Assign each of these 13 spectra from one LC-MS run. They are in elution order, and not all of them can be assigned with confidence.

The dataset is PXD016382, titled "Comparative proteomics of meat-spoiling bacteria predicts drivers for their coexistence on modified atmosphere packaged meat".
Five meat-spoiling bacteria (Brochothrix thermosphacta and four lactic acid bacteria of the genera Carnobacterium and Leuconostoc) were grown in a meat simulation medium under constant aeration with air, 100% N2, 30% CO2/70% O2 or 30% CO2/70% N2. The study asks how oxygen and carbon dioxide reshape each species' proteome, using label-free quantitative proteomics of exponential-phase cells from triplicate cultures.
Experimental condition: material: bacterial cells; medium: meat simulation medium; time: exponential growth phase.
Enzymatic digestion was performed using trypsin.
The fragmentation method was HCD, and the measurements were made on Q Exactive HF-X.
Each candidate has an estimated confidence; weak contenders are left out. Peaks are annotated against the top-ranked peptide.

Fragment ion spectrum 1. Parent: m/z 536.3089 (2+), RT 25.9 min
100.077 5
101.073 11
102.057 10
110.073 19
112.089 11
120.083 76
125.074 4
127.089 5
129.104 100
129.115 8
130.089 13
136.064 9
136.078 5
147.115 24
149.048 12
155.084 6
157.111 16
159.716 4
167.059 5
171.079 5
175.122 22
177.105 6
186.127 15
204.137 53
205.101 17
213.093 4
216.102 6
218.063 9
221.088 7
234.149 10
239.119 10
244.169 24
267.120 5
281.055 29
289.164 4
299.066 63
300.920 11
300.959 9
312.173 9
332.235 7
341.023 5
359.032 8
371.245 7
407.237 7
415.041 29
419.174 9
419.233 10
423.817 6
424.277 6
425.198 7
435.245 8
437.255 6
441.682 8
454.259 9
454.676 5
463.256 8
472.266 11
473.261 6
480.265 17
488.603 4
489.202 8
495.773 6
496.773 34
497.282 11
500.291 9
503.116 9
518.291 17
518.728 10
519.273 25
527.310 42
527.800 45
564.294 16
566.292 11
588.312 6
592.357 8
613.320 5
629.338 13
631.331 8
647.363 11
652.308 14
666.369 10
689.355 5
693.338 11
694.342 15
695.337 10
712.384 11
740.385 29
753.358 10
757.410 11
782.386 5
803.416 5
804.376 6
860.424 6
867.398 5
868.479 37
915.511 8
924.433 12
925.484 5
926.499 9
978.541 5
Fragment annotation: 147.115 (y1 +K), 204.137 (y2 +G), 332.235 (y3 +K), 592.357 (y5 +PY), 915.511 (y8 +PPE), 480.265 (b4), 289.164 (b5++ +P), 740.385 (b6 +Y), 868.479 (b7 +K), 463.256 (b8++ +G), 129.104 (y1-H2O), 130.089 (y1-NH3), 186.127 (y2-H2O), 129.115 (a1), 527.310 (precursor-H2O++), 527.800 (precursor-NH3++), 102.057 (immonium E), 112.089 (immonium R-NH3), 136.078 (immonium Y)
Match: RPPEPYKGK (secure)
Theoretical neutral mass: 1070.5873 Da; Intensity explained: 32%; Cleavages seen: 6 of 8; Observed mass: 1070.603 Da

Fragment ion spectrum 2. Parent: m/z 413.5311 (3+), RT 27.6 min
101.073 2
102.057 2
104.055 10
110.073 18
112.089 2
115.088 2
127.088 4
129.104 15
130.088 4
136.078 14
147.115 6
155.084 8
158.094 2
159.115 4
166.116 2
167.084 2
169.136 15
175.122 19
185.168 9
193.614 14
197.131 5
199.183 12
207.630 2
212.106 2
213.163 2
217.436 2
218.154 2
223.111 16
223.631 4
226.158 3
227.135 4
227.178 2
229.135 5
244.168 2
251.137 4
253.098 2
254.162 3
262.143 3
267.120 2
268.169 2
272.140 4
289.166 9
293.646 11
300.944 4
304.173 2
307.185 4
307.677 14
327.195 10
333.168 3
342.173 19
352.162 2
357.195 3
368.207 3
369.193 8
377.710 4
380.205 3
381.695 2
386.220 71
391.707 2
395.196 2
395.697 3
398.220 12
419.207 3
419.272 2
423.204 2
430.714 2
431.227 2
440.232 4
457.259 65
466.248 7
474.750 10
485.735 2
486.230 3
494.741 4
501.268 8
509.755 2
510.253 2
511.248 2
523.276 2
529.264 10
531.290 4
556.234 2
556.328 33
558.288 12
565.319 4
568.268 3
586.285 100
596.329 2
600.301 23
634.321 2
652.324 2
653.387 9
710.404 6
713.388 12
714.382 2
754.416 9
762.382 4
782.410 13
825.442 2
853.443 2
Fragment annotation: 175.122 (y1 +R), 166.116 (y2++ +R), 223.631 (y3++ +N[+0.9840]), 307.677 (y5++ +PA), 430.714 (y7++ +MD), 494.741 (y8++ +Q), 158.094 (y1-NH3), 485.735 (y8-H2O++), 486.230 (y8-NH3++), 223.111 (a2), 101.073 (immonium Q), 104.055 (immonium M), 112.089 (immonium R-NH3), 136.078 (immonium Y)
Match: SYQMDPAN[+0.9840]RR (uncertain)
Observed mass: 1237.571 Da

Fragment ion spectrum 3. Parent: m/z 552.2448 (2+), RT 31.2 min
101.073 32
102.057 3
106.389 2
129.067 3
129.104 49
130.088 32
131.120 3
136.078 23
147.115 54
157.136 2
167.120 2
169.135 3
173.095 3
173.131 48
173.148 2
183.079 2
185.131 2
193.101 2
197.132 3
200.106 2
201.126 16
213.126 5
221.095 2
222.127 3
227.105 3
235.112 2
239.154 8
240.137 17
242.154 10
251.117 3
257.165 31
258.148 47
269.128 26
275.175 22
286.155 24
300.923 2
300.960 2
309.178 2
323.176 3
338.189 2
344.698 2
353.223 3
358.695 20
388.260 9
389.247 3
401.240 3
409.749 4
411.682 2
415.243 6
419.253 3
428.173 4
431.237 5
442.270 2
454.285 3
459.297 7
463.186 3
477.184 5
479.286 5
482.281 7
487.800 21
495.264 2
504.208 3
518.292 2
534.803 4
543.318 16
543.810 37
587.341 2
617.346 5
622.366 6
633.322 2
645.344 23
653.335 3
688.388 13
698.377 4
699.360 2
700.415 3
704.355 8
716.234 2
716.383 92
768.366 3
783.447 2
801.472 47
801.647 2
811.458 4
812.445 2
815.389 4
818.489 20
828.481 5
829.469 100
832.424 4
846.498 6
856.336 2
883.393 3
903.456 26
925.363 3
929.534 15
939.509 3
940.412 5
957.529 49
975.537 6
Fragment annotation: 338.189 (y2 +YR), 653.335 (y5 +SVE), 768.366 (y6 +D), 883.393 (y7 +N[+0.9840]), 940.412 (y8 +G), 221.095 (b2 +YG), 193.101 (a2), 102.057 (immonium E), 136.078 (immonium Y)
Match: YGN[+0.9840]DSVEYR (uncertain)
Observed mass: 1102.475 Da

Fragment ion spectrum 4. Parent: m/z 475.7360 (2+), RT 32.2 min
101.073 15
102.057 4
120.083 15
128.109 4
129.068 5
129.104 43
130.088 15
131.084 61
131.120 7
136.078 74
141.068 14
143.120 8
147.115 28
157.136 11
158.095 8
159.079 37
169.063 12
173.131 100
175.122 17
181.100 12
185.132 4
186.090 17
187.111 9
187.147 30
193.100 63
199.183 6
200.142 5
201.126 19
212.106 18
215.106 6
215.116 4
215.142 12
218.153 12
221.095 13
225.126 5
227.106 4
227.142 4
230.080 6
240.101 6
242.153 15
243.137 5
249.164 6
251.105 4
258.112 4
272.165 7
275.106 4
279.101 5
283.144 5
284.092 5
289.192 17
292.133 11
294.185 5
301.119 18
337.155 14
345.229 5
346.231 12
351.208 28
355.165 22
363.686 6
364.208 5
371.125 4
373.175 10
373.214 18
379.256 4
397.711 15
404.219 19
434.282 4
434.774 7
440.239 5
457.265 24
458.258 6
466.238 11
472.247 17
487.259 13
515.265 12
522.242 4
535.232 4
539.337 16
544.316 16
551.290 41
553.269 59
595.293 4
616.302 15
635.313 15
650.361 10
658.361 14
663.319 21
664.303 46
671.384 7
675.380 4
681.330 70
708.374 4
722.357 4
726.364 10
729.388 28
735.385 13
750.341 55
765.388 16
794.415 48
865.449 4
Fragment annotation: 147.115 (y1 +K), 373.175 (y3 +N[-17.0265]E), 472.247 (y4 +V), 635.313 (y5 +Y), 750.341 (y6 +D), 201.126 (b2 +TV), 129.104 (y1-H2O), 130.088 (y1-NH3), 355.165 (y3-H2O), 173.131 (a2), 102.057 (immonium E), 136.078 (immonium Y)
Match: TVDYVN[-17.0265]EK (favoured)
Observed mass: 949.457 Da

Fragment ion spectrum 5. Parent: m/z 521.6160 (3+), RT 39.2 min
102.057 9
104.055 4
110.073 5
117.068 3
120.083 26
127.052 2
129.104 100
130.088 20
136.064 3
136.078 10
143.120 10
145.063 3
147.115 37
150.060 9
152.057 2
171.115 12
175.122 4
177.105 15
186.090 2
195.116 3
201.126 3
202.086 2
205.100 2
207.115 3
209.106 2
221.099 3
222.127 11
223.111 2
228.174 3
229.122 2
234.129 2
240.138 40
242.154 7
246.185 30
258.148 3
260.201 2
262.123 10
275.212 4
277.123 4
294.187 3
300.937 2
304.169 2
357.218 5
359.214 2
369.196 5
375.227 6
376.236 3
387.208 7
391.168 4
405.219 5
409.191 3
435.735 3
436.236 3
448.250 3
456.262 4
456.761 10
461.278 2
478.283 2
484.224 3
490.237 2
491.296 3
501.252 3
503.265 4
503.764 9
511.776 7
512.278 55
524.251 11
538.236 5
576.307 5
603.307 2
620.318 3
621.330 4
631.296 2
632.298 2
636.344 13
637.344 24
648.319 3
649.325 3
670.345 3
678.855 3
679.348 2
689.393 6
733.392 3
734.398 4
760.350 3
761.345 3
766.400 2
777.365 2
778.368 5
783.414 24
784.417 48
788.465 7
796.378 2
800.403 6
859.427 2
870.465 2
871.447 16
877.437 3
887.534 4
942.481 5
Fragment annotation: 147.115 (y1 +K), 275.212 (y2 +K), 461.278 (y4 +AD), 576.307 (y5 +D), 689.393 (y6 +L), 788.465 (y7 +V), 887.534 (y8 +V), 145.063 (b2 +GS), 129.104 (y1-H2O), 130.088 (y1-NH3), 127.052 (b2-H2O), 117.068 (a2), 102.057 (immonium E)
Match: GSENSSLVVLDADKK picked at isotope +1 (probable)
Theoretical neutral mass: 1560.7995 Da; Intensity explained: 25%; Cleavages seen: 8 of 14; Observed mass: 1561.826 Da (M+1 peak)

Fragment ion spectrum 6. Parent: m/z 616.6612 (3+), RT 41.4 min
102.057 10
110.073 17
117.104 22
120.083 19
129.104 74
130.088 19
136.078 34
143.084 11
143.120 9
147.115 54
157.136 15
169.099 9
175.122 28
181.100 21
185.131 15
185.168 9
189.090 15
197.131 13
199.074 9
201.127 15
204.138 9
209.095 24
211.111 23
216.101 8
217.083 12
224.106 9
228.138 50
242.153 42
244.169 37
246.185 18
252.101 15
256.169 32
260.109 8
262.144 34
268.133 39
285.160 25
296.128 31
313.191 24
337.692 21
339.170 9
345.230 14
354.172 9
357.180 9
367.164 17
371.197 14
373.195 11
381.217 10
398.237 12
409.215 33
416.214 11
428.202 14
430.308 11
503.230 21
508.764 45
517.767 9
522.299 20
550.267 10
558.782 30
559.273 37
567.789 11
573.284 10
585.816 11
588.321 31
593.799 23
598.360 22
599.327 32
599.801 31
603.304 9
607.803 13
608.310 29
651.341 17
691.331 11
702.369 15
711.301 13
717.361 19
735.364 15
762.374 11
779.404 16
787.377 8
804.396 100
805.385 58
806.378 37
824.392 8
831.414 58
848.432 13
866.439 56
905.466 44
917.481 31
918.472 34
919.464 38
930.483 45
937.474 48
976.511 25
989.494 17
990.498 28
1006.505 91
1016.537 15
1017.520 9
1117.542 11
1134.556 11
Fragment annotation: 175.122 (y1 +R), 345.230 (y3 +GL), 588.321 (y5 +NE), 717.361 (y6 +E), 804.396 (y7 +S), 917.481 (y8 +I), 1016.537 (y9 +V), 651.341 (y12++ +GVE), 603.304 (b5), 702.369 (b6 +V), 831.414 (b7 +E), 416.214 (b7++), 930.483 (b8 +V), 787.377 (y7-NH3), 102.057 (immonium E)
Match: LREM[+15.9949]GVEVISENEGLR picked at isotope +1 (secure)
Theoretical neutral mass: 1845.9255 Da; Intensity explained: 18%; Cleavages seen: 10 of 15; Observed mass: 1846.962 Da (M+1 peak)

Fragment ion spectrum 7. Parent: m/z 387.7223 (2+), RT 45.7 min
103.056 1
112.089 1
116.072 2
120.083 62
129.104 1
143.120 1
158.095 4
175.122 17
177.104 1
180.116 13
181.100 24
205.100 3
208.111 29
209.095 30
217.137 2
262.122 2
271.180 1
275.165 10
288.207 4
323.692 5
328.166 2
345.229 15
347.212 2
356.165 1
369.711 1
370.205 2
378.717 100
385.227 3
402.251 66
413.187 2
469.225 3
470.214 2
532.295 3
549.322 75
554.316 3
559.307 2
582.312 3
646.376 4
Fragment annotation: 175.122 (y1 +R), 288.207 (y2 +I), 345.229 (y3 +G), 402.251 (y4 +G), 549.322 (y5 +F), 275.165 (y5++), 646.376 (y6 +P), 323.692 (y6++), 158.095 (y1-NH3), 271.180 (y2-NH3), 385.227 (y4-NH3), 532.295 (y5-NH3), 208.111 (b2-H2O), 209.095 (b2-NH3), 356.165 (b3-NH3), 413.187 (b4-NH3), 469.225 (b5-H2O), 470.214 (b5-NH3), 582.312 (b6-H2O), 378.717 (precursor-H2O++), 177.104 (internal FG-CO), 205.100 (internal FG), 262.122 (internal FGG), 112.089 (immonium R-NH3), 120.083 (immonium F)
Match: QPFGGIR (secure)
Theoretical neutral mass: 773.4184 Da; Intensity explained: 89%; Cleavages seen: 6 of 6; Observed mass: 773.430 Da

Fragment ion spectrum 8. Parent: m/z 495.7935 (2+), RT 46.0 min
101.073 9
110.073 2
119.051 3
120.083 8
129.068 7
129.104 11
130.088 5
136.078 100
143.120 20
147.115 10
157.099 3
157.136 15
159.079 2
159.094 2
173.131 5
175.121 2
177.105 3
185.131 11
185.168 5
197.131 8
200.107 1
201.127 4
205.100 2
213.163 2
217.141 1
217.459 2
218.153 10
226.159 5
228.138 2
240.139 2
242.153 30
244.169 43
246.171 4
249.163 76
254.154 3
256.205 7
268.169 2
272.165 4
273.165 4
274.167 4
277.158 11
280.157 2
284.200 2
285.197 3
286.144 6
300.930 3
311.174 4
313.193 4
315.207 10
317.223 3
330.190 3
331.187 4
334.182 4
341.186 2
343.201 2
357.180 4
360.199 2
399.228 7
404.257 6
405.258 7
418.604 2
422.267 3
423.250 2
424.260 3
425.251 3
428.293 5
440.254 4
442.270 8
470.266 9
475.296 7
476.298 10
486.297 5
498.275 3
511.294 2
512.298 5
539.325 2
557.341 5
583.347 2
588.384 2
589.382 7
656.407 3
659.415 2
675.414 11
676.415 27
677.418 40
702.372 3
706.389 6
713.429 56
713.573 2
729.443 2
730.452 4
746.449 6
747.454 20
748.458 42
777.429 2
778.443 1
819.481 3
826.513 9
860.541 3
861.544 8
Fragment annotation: 147.115 (y1 +K), 244.169 (y2 +P), 315.207 (y3 +A), 428.293 (y4 +L), 557.341 (y5 +E), 656.407 (y6 +V), 713.429 (y7 +G), 826.513 (y8 +L), 277.158 (b2 +YL), 334.182 (b3 +G), 129.104 (y1-H2O), 130.088 (y1-NH3), 226.159 (y2-H2O), 539.325 (y5-H2O), 249.163 (a2), 286.144 (internal GVE), 399.228 (internal LGVE), 136.078 (immonium Y)
Match: YLGVELAPK picked at isotope +1 (secure)
Theoretical neutral mass: 988.5593 Da; Intensity explained: 42%; Cleavages seen: 8 of 8; Observed mass: 989.572 Da (M+1 peak)

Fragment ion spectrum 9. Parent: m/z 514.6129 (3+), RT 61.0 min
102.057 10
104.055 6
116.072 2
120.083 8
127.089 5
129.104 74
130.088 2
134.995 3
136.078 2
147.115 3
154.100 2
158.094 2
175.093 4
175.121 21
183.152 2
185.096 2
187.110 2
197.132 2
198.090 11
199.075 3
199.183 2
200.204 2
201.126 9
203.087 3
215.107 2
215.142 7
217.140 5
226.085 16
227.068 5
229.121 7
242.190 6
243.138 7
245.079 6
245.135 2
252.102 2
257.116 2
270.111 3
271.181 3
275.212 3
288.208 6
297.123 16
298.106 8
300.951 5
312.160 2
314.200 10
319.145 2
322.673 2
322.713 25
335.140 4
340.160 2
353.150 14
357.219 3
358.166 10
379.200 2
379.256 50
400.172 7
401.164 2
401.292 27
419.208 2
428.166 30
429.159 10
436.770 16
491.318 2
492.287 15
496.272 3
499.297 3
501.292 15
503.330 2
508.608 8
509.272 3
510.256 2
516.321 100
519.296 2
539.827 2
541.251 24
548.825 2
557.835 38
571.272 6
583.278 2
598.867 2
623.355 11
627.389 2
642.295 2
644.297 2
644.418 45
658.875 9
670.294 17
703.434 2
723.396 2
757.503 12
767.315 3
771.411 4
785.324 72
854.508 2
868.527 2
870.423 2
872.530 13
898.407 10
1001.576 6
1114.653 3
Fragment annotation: 175.121 (y1 +R), 288.208 (y2 +L), 401.292 (y3 +L), 516.321 (y4 +D), 644.418 (y5 +K), 322.713 (y5++), 757.503 (y6 +L), 379.256 (y6++), 872.530 (y7 +D), 436.770 (y7++), 1001.576 (y8 +E), 501.292 (y8++), 1114.653 (y9 +L), 557.835 (y9++), 623.355 (y10++ +M), 658.875 (y11++ +A), 226.085 (b2 +QD[-18.0106]), 297.123 (b3 +A), 428.166 (b4 +M), 541.251 (b5 +L), 670.294 (b6 +E), 785.324 (b7 +D), 898.407 (b8 +L), 571.272 (b10++ +KD), 158.094 (y1-NH3), 271.181 (y2-NH3), 499.297 (y4-NH3), 627.389 (y5-NH3), 314.200 (y5-NH3++), 492.287 (y8-H2O++), 548.825 (y9-H2O++), 767.315 (b7-H2O), 198.090 (a2), 400.172 (a4), 508.608 (precursor-H2O+++), 771.411 (precursor++), 175.093 (internal AM-CO), 201.126 (internal DL-CO), 203.087 (internal AM), 215.142 (internal LE-CO), 217.140 (internal ML-CO), 227.068 (internal ED-H2O), 229.121 (internal DL), 242.190 (internal LK), 243.138 (internal LE), 245.079 (internal ED), 245.135 (internal ML), 357.219 (internal DLK), 358.166 (internal LED), 102.057 (immonium E), 104.055 (immonium M)
Match: QD[-18.0106]AMLEDLKDLLR (probable)
Theoretical neutral mass: 1540.7919 Da; Intensity explained: 78%; Cleavages seen: 11 of 12; Observed mass: 1540.817 Da

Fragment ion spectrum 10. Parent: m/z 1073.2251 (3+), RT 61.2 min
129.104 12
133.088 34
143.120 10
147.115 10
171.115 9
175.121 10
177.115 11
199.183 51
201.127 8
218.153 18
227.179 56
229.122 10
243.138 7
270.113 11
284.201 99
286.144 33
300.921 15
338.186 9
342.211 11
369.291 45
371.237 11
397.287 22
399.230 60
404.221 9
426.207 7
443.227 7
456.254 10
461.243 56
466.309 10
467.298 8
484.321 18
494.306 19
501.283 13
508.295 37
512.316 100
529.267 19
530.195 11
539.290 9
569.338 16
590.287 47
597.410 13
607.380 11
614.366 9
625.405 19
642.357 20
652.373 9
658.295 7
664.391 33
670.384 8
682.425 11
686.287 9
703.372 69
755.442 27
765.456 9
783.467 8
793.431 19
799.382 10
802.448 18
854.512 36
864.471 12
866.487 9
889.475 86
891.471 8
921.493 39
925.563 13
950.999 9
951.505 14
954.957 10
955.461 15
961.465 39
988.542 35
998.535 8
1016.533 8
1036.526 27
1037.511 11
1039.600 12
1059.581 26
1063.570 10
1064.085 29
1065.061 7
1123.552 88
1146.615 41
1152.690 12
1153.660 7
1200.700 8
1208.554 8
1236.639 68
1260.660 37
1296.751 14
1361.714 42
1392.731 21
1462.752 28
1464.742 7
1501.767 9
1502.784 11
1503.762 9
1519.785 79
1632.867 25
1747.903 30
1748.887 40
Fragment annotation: 175.121 (y1 +R), 338.186 (y2 +Y), 508.295 (y4 +GL), 664.391 (y6 +GV), 793.431 (y7 +E), 864.471 (y8 +A), 921.493 (y9 +G), 1036.526 (y10 +N[+0.9840]), 1123.552 (y11 +S), 1236.639 (y12 +I), 1392.731 (y14 +GV), 961.465 (y19++), 529.267 (b5), 642.357 (b6 +L), 755.442 (b7 +L), 854.512 (b8 +V), 1039.600 (b10 +AN), 1152.690 (b11 +I), 1503.762 (y15-H2O), 270.113 (internal PGD), 284.201 (internal LVA), 286.144 (internal EGV), 397.287 (internal LLVA), 399.230 (internal EGVI)
Match: DGKEVLLVANIGSPGDMEGVISN[+0.9840]GAEGVGLYR (secure)
Theoretical neutral mass: 3216.5973 Da; Intensity explained: 33%; Cleavages seen: 18 of 31; Observed mass: 3216.653 Da

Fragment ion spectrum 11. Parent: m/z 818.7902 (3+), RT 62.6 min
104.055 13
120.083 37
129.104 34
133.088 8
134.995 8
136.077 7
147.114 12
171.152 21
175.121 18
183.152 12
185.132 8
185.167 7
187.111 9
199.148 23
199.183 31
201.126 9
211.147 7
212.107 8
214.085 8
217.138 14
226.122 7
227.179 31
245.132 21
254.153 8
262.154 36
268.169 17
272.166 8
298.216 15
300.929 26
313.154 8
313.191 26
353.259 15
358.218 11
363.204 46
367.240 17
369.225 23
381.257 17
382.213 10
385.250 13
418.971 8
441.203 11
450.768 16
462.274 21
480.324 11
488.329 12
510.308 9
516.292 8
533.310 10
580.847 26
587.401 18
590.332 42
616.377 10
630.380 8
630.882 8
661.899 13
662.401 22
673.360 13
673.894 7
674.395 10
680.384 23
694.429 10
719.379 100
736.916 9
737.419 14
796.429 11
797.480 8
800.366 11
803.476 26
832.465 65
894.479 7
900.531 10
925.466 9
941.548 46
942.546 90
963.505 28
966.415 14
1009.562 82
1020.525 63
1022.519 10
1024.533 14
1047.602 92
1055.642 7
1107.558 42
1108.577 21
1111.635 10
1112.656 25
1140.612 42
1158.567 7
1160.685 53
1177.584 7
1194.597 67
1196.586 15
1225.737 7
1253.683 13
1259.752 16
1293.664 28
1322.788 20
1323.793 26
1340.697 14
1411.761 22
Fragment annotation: 175.121 (y1 +R), 262.154 (y2 +S), 363.204 (y3 +T), 462.274 (y4 +V), 590.332 (y5 +Q), 719.379 (y6 +E), 832.465 (y7 +I), 963.505 (y8 +M), 1020.525 (y9 +G), 1107.558 (y10 +S), 1194.597 (y11 +S), 1293.664 (y12 +V), 488.329 (b4), 587.401 (b5 +V), 803.476 (b7 +TD), 900.531 (b8 +P), 450.768 (b8++), 1047.602 (b9 +F), 1160.685 (b10 +I), 580.847 (b10++), 1259.752 (b11 +V), 630.380 (b11++), 673.894 (b12++ +S), 925.466 (y17-NH3++), 211.147 (b2-NH3), 358.218 (b3-NH3), 736.916 (b14-H2O++), 737.419 (b14-NH3++), 187.111 (internal VS), 201.126 (internal VT), 217.138 (internal PF-CO), 245.132 (internal PF), 104.055 (immonium M), 120.083 (immonium F), 630.882 (b11++ M+1), 674.395 (b12++ M+1)
Match: KVFIVTDPFIVSSGMIEQVTSR picked at isotope +1 (secure)
Theoretical neutral mass: 2452.3036 Da; Intensity explained: 48%; Cleavages seen: 17 of 21; Observed mass: 2453.349 Da (M+1 peak)

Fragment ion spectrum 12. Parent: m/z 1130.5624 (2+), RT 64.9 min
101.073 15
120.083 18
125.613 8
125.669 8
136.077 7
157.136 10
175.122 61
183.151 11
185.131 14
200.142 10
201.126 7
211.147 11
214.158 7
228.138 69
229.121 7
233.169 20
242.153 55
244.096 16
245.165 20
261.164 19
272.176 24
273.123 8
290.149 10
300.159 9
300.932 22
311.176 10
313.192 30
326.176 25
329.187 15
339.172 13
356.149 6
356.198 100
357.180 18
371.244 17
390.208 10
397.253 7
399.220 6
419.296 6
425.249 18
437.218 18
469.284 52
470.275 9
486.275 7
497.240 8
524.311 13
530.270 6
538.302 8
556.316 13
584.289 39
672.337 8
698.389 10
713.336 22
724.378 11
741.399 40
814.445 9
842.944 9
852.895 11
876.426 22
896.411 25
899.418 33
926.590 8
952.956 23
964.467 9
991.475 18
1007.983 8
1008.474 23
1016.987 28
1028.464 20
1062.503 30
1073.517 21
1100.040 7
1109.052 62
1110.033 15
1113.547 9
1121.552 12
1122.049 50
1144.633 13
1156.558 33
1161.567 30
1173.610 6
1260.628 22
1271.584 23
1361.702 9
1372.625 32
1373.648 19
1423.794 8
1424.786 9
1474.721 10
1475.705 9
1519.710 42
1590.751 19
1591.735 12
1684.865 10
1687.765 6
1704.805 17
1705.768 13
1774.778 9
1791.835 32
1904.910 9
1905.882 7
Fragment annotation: 175.122 (y1 +R), 290.149 (y2 +D), 437.218 (y3 +F), 584.289 (y4 +F), 713.336 (y5 +E), 899.418 (y6 +W), 1028.464 (y7 +E), 1156.558 (y8 +K), 1271.584 (y9 +D), 1372.625 (y10 +T), 1519.710 (y11 +F), 1590.751 (y12 +A), 1704.805 (y13 +N), 852.895 (y13++), 1791.835 (y14 +S), 896.411 (y14++), 1904.910 (y15 +L), 952.956 (y15++), 1016.987 (y16++ +Q), 228.138 (b2 +[+43.0058]-AI), 356.198 (b3 +Q), 469.284 (b4 +L), 556.316 (b5 +S), 741.399 (b7 +NA), 1361.702 (b12), 273.123 (y2-NH3), 1687.765 (y13-NH3), 1774.778 (y14-NH3), 1007.983 (y16-H2O++), 1008.474 (y16-NH3++), 339.172 (b3-NH3), 538.302 (b5-H2O), 724.378 (b7-NH3), 672.337 (b12-H2O++), 200.142 (a2), 1121.552 (precursor-H2O++), 1122.049 (precursor-NH3++), 201.126 (internal LS), 214.158 (internal IQ-CO), 242.153 (internal IQ), 311.176 (internal QLS-H2O), 329.187 (internal QLS), 101.073 (immonium Q), 120.083 (immonium F)
Match: [+43.0058]-AIQLSNAFTDKEWEFFDR (probable)
Theoretical neutral mass: 2259.0596 Da; Intensity explained: 58%; Cleavages seen: 16 of 17; Observed mass: 2259.110 Da

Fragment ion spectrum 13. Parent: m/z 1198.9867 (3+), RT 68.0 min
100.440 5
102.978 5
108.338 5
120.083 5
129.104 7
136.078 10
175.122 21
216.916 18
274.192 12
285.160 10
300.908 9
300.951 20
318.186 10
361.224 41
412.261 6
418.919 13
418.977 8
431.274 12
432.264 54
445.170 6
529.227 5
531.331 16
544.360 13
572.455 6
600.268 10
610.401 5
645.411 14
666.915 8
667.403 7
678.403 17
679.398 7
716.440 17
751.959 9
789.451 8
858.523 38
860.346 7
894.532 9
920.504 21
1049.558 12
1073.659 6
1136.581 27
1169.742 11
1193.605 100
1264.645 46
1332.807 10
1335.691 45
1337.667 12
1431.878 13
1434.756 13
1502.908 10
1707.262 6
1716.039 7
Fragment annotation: 175.122 (y1 +R), 274.192 (y2 +V), 361.224 (y3 +S), 432.264 (y4 +A), 531.331 (y5 +V), 678.403 (y6 +F), 920.504 (y8 +NQ), 1049.558 (y9 +E), 1136.581 (y10 +S), 1193.605 (y11 +G), 1264.645 (y12 +A), 1335.691 (y13 +A), 1434.756 (y14 +V), 318.186 (b3 +GLF), 431.274 (b4 +L), 544.360 (b5 +L), 645.411 (b6 +T), 1169.742 (b11), 1332.807 (b12 +Y), 666.915 (b12++), 1431.878 (b13 +V), 716.440 (b13++), 1502.908 (b14 +A), 751.959 (b14++), 1716.039 (b16 +NV), 858.523 (b16++), 789.451 (y7-NH3), 285.160 (internal VAN), 412.261 (internal SKPV), 120.083 (immonium F), 136.078 (immonium Y)
Match: GLFLLTSKPVLYVANVAEDEVAAGSENQFVASVR picked at isotope +1 (secure)
Theoretical neutral mass: 3592.8777 Da; Intensity explained: 78%; Cleavages seen: 22 of 33; Observed mass: 3593.938 Da (M+1 peak)